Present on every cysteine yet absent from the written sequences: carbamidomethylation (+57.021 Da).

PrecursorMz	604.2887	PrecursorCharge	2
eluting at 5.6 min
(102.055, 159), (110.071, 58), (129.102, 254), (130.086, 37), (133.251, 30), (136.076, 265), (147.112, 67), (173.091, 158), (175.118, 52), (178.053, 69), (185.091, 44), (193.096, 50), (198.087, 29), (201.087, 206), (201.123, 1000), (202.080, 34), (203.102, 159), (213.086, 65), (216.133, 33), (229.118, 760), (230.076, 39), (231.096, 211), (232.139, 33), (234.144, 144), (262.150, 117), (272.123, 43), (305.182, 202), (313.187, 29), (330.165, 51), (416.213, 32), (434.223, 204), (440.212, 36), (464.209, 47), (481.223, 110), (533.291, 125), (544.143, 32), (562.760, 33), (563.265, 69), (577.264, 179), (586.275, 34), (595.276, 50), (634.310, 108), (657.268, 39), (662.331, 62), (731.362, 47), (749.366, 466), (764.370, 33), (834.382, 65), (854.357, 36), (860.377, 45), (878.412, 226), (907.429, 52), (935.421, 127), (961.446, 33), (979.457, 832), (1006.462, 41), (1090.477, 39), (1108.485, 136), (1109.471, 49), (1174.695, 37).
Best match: VETESEVEASK
Match confidence: 99%
Elemental formula: C49H82N12O23; Intensity explained: 74%; Cleavages seen: 9 of 10; Protein: Villin headpiece domain-containing protein (DDB_G0279449, Q54WT5)
Fragment matches:
102.055 imm E
129.102 y(1)-H2O
130.086 y(1)-NH3
147.112 y(1)
173.091 int EA-CO
201.087 int EA
201.123 a(2)
203.102 int ET-CO
213.086 int ET-H2O
216.133 y(2)-H2O
229.118 b(2)
231.096 int ET
234.144 y(2)
305.182 y(3)
330.165 b(3)
416.213 y(4)-H2O
434.223 y(4)
481.223 y(9)-H2O 2+
533.291 y(5)
595.276 p-H2O 2+
657.268 b(6)-H2O
662.331 y(6)
731.362 y(7)-H2O
749.366 y(7)
878.412 y(8)
961.446 y(9)-H2O
979.457 y(9)
1090.477 y(10)-H2O

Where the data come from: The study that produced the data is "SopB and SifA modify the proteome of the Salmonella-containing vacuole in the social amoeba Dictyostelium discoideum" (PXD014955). Species in the dataset: Dictyostelium discoideum and Salmonella enterica subsp. enterica serovar Typhimurium str. 14028S. Experimental condition: fraction: gel slice 1. Enzymatic digestion was performed using trypsin. Spectra were recorded on Q Exactive using HCD fragmentation.